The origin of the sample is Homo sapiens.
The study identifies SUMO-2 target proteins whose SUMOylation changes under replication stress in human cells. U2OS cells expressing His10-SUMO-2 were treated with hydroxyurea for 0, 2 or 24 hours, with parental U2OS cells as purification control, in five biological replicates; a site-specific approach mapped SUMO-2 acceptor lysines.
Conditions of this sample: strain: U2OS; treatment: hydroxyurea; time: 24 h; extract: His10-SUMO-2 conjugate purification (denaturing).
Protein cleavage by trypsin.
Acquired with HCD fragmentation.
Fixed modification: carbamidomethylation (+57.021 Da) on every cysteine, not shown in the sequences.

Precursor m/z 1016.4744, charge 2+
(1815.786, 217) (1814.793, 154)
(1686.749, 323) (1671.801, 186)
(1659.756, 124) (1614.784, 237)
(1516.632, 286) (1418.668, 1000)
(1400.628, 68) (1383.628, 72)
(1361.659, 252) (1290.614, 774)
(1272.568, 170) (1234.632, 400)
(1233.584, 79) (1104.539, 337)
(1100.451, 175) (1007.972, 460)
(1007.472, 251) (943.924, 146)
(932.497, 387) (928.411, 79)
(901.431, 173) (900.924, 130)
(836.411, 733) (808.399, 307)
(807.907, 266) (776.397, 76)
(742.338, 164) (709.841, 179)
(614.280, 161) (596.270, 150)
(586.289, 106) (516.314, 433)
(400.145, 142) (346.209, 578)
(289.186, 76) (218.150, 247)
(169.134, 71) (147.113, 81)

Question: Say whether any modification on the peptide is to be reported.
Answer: Modifications to report: none.

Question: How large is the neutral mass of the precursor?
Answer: 2030.934 Da, where the mass equals 2 times (m/z − 1.00728).

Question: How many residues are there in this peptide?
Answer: The peptide is 22 residues long.

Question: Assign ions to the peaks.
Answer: 147.113 -> y1+ +K; 218.150 -> y2+ +A; 289.186 -> y3+ +A; 346.209 -> y4+ +G; 516.314 -> y6+ +GI; 776.397 -> y8+ +ME; 932.497 -> y9+ +R; 1104.539 -> y11+ +GD; 1233.584 -> y12+ +E; 1290.614 -> y13+ +G; 1361.659 -> y14+ +A; 1418.668 -> y15+ +G; 709.841 -> y15++; 1614.784 -> y17+ +PV; 807.907 -> y17++; 1671.801 -> y18+ +G; 836.411 -> y18++; 900.924 -> y19++ +E; 614.280 -> b7+; 742.338 -> b9+ +GA; 928.411 -> b11+ +GE; 1100.451 -> b13+ +GD; 1516.632 -> b16+ +RME; 1686.749 -> b18+ +GI; 1814.793 -> b20+ +GA; 400.145 -> b5-H2O+; 596.270 -> b7-H2O+; 1007.472 -> prec-H2O++; 1007.972 -> prec-NH3++; 901.431 -> y19++ isotope; 1815.786 -> b20+ isotope

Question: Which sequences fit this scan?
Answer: SGSEGPVGAGEGDRMEGIGAAK
Assignment confidence: 99%

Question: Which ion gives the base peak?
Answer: The ion at m/z 1418.668 is y15+, corresponding to the last 15 residues (GAGEGDRMEGIGAAK), charge 1+.